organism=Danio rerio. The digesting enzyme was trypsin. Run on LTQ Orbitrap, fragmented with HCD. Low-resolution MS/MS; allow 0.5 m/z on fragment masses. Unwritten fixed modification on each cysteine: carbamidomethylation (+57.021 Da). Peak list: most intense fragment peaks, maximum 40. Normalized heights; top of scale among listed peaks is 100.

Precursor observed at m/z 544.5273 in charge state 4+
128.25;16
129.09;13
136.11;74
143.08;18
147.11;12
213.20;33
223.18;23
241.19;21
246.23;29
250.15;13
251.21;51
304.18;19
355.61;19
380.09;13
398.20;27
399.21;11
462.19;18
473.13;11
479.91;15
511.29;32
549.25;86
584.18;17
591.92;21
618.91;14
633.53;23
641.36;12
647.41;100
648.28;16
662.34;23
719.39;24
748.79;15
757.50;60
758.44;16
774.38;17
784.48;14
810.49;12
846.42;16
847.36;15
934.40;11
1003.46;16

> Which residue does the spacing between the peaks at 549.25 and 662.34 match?
The observed gap, 113.09, agrees with the residue mass of leucine or isoleucine (L/I), 113.08.

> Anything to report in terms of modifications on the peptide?
The answer is no.

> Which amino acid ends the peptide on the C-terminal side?
Lysine, i.e. K.

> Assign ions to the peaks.
immonium Y (136.11) | y1 (147.11) | a2 (223.18) | y2 (246.23) | b2 (251.21) | b3 (398.20) | y4 (462.19) | b4 (511.29) | y5 (549.25) | b11^2+ (647.41) | y6 (662.34) | y7 (719.39) | b13^2+ (757.50) | y14^2+ (784.48)

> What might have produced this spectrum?
HLFIPFSHEGQYGISSEVK
Match confidence: very strong, 99%
Alternative assignments: none

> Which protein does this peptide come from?
Apolipoprotein B-100 (apoba, A0A8N7T7N7), residues 253 to 271.

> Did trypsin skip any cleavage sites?
The peptide contains none.